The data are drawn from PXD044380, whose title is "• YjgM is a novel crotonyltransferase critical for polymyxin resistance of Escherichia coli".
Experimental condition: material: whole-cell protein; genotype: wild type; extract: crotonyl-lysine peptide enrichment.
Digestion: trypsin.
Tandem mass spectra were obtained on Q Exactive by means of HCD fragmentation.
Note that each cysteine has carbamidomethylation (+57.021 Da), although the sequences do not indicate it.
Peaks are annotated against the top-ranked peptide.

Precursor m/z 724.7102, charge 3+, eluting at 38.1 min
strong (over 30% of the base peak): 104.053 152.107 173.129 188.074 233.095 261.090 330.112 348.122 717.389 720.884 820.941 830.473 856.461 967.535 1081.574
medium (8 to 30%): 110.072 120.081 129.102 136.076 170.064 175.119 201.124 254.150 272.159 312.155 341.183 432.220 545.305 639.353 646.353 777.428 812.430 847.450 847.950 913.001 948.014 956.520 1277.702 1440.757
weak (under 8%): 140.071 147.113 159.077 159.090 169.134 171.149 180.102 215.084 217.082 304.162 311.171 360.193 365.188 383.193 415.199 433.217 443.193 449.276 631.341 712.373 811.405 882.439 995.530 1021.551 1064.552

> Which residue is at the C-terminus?
Arginine [R].

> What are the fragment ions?
104.053 (imm(M)), 110.072 (imm(H)), 136.076 (imm(Y)), 159.077 (AS internal), 173.129 (SL-CO internal), 175.119 (y1), 201.124 (SL internal), 217.082 (ES internal), 233.095 (a2), 254.150 (SLA-H2O internal), 261.090 (b2), 272.159 (SLA internal), 304.162 (y2), 311.171 (K(cr)N internal), 330.112 (b3-H2O), 348.122 (b3), 360.193 (YK(cr) internal), 432.220 (y3), 443.193 (b4-H2O), 545.305 (y4), 639.353 (y10^2), 646.353 (y5), 712.373 (y11-NH3^2), 717.389 (y6), 720.884 (y11^2), 777.428 (y12^2), 812.430 (y13-NH3^2), 820.941 (y13^2), 830.473 (y7), 847.450 (y14-H2O^2), 847.950 (y14-NH3^2), 856.461 (y14^2), 913.001 (y15^2), 948.014 (y16-NH3^2), 956.520 (y16^2), 967.535 (y8), 1064.552 (y9-NH3), 1081.574 (y9), 1277.702 (y10), 1440.757 (y11)

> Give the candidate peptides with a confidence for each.
MESLASLYK(cr)NHIATLQER
Confidence in the match: very strong